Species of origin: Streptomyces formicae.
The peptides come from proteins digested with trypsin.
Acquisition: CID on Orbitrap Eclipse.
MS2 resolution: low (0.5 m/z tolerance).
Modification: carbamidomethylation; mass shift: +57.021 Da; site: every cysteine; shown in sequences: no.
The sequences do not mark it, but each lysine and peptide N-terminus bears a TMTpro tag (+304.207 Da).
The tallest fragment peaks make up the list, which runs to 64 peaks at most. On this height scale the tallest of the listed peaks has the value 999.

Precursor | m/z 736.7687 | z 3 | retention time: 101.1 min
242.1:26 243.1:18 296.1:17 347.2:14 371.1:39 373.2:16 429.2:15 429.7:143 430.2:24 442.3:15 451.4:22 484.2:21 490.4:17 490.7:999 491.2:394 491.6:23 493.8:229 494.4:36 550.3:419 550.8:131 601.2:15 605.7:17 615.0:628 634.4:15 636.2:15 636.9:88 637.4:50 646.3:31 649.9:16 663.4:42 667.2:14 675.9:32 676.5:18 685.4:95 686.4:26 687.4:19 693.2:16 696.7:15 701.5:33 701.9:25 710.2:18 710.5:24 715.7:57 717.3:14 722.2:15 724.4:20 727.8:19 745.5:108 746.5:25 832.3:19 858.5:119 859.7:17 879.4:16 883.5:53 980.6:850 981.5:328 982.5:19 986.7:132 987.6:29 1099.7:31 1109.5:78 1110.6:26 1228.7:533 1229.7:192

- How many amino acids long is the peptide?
  It has 18 residues.

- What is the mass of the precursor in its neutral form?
  2207.284 Da, which is the difference m/z − 1.00728 multiplied by 3.

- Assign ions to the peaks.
  * 429.7 = b5^2+
* 490.7 = y10^2+
* 493.8 = b6^2+
* 550.3 = b7^2+
* 615.0 = b8^2+
* 646.3 = b3
* 663.4 = b9^2+
* 675.9 = y13^2+
* 685.4 = y7
* 686.4 = y7 13C
* 745.5 = b4
* 746.5 = b4 13C
* 858.5 = b5
* 859.7 = b5 13C
* 883.5 = y9
* 980.6 = y10
* 981.5 = y10 13C
* 986.7 = b6
* 987.6 = b6 13C
* 1099.7 = b7
* 1109.5 = y11
* 1110.6 = y11 13C
* 1228.7 = b8
* 1229.7 = b8 13C

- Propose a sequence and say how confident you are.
    LLDVLQLEPPTPGAITAR (prob. 99%)

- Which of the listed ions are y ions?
  y7, y9, y10, y11 and y13.

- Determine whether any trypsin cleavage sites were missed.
  It has none.

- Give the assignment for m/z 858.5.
  m/z 858.5 is b5: the first 5 residues (LLDVL), charge 1+.